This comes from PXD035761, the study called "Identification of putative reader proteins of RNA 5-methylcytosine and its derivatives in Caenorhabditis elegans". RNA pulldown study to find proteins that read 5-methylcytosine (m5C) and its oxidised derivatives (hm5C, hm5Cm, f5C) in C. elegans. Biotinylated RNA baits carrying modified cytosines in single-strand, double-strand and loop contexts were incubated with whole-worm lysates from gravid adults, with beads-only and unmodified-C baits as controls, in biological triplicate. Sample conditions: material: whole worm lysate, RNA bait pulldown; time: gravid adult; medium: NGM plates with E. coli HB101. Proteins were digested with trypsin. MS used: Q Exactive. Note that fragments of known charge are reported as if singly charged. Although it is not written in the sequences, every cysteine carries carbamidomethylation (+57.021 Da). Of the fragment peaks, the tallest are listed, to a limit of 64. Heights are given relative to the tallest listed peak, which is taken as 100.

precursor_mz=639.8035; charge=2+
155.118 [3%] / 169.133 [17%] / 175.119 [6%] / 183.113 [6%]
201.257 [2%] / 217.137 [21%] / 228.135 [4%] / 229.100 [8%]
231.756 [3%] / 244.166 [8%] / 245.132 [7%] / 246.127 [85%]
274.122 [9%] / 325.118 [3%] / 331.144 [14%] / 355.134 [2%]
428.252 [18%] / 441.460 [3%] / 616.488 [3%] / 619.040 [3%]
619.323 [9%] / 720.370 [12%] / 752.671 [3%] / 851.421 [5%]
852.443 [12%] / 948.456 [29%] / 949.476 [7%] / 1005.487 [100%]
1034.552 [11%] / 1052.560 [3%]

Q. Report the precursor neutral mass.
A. The calculation (m/z − 1.00728) × 2 returns 1277.592 Da.

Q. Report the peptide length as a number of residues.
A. Its length is 11 residues.

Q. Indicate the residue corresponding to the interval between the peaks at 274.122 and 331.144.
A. The interval measures 57.022 and matches glycine (G), residue mass 57.021.

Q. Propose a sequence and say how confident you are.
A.
* CLGPMTAEIMR - secure, 99%

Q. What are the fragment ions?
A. y1+ (175.12), y5+ (619.32), y6+ (720.37), y7+ (851.42), y8+ (948.46), y9+ (1005.49), b2+ (274.12), b3+ (331.14), a2+ (246.13), internal IM-CO (217.14), internal PM (229.10), internal IM (245.13)

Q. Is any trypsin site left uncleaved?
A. Zero.